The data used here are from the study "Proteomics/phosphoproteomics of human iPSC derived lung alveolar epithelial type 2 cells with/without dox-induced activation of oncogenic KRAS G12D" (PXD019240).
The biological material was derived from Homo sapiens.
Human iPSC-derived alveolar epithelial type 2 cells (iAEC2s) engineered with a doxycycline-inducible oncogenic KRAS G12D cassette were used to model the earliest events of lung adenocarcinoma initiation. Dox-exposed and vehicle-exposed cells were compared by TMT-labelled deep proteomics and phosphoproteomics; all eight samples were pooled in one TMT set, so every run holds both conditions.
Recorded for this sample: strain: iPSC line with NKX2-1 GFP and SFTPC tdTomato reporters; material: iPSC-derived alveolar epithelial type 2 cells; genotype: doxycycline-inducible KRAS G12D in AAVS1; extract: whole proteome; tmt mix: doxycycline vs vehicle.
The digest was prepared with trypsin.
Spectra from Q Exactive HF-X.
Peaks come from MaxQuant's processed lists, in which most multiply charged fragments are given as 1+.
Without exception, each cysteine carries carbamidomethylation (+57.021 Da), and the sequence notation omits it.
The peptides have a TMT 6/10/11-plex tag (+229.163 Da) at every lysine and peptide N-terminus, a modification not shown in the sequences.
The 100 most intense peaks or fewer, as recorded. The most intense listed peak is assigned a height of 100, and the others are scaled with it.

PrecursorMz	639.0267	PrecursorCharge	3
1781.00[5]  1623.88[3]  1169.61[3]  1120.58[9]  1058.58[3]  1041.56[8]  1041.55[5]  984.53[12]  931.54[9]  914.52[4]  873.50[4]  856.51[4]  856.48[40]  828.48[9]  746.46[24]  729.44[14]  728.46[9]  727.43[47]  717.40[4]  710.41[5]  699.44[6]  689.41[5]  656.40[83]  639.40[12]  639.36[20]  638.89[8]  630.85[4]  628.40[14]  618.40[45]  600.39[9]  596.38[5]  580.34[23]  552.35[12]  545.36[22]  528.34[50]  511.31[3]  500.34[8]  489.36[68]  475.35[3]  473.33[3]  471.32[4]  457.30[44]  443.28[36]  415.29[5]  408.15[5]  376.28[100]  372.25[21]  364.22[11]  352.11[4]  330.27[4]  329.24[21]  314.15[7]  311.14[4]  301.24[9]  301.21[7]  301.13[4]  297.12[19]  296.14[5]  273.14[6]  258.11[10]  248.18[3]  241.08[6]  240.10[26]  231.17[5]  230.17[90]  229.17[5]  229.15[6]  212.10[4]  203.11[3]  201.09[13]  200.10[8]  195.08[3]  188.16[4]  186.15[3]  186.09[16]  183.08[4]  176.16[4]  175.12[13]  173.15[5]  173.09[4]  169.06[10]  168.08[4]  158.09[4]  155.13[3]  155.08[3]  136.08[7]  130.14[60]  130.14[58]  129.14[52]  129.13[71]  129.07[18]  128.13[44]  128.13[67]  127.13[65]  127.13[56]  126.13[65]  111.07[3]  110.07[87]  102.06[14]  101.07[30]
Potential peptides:
#1 VQAQAEQGQQELK: very high
Modified residues: only the fixed ones; Formula: C76[13C]8H141N21[15N]2O27; Theoretical neutral mass: 1914.0576 Da; Cleavages seen: 12 of 12; Protein's organism: Homo sapiens; Order taken from the database: none
Identified fragments: 376.28 is y1, 230.17 is tag ion, 656.40 is b4, 129.13 is reporter ion, 489.36 is y2, 128.13 is reporter ion, 126.13 is reporter ion, 127.13 is reporter ion, 130.14 is reporter ion, 130.14 is reporter ion, 127.13 is reporter ion, 129.14 is reporter ion, 528.34 is b3, 727.43 is b5, 618.40 is y3, 128.13 is reporter ion, 457.30 is b2, 856.48 is b6, 101.07 is imm(Q), 240.10 is internal EQ-H2O, 746.46 is y4, 329.24 is b1, 186.09 is internal QG, 729.44 is y4-NH3, 628.40 is a4, 102.06 is imm(E), 201.09 is internal AE, 984.53 is b7, 258.11 is internal EQ, 828.48 is a6, 728.46 is y4-H2O, 931.54 is y6, 301.24 is a1, 600.39 is y3-H2O, 200.10 is internal QA, 500.34 is a3, 314.15 is internal QGQ, 699.44 is a5, 1041.55 is b8, 710.41 is b5-NH3, 231.17 is tag ion isotope, 173.09 is internal AE-CO, 158.09 is internal QG-CO, 856.51 is y5-H2O, 183.08 is internal AE-H2O, 914.52 is y6-NH3, 511.31 is b3-NH3, 1169.61 is b9